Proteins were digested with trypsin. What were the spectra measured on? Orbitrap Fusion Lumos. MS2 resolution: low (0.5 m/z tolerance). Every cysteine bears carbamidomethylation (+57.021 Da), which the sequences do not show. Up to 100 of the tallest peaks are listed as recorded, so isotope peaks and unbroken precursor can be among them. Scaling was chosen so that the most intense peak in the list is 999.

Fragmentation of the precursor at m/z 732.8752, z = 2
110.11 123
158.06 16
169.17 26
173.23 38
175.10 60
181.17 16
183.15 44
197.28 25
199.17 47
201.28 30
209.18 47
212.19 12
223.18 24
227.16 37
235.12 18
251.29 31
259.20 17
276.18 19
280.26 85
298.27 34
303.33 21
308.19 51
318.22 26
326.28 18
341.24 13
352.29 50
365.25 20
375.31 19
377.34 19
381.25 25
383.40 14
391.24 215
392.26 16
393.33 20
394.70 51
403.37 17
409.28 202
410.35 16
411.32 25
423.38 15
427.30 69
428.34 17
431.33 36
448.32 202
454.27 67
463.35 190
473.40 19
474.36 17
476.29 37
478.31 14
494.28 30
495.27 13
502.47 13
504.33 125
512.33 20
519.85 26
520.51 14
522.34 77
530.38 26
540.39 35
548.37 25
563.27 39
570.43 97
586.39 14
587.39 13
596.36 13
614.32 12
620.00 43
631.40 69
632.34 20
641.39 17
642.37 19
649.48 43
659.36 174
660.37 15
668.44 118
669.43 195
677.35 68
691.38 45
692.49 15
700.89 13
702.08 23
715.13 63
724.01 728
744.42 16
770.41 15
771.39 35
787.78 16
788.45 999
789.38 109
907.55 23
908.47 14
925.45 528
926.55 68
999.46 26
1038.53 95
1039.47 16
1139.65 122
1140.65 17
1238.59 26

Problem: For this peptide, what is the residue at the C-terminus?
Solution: Arginine (R).

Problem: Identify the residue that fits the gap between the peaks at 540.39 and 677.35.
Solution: The residue mass of histidine (H) is 137.06, which matches the gap of 136.96.

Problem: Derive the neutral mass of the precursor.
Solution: Computed: 1463.736 Da. Method: (m/z − 1.00728) × 2.

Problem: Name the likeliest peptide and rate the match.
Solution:
1. EPVTIHPQDATTR, probability 0.99

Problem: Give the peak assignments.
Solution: y1 (175.10), y4 (448.32), y5 (563.27), y6 (691.38), y7 (788.45), y7++ (394.70), y8 (925.45), y8++ (463.35), y9 (1038.53), y9++ (519.85), y10 (1139.65), y10++ (570.43), y11 (1238.59), y11++ (620.00), y12++ (668.44), b2 (227.16), b4 (427.30), b5 (540.39), b6 (677.35), y4-NH3 (431.33), y7-NH3 (771.39), y8-H2O (907.55), b2-H2O (209.18), b3-H2O (308.19), b4-H2O (409.28), b5-H2O (522.34), b6-H2O (659.36), b9-H2O (999.46), a2 (199.17), a3 (298.27), a6 (649.48), parent-H2O++ (724.01), H immonium (110.11), b4-H2O isotope (410.35), b4 isotope (428.34), b6-H2O isotope (660.37), y6 isotope (692.49), y7 isotope (789.38), y8 isotope (926.55), y9 isotope (1039.47), y10 isotope (1140.65)

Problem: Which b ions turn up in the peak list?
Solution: b2, b4, b5 and b6.

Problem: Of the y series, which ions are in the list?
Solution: y1, y4, y5, y6, y7, y8, y9, y10, y11 and y12.